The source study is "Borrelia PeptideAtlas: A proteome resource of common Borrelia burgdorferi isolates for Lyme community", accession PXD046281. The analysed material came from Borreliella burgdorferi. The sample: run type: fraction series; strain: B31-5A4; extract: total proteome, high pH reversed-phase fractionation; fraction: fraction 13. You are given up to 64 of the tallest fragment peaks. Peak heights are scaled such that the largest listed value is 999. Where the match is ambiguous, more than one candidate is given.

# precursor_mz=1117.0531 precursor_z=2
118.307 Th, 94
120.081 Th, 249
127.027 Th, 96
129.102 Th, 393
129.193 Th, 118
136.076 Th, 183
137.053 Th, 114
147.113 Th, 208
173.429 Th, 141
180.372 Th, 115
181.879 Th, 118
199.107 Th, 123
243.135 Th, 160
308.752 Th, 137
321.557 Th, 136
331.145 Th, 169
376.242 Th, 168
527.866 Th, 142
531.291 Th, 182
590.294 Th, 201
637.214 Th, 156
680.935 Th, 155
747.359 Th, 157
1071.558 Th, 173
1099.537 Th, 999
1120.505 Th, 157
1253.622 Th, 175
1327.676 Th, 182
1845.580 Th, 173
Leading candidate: none found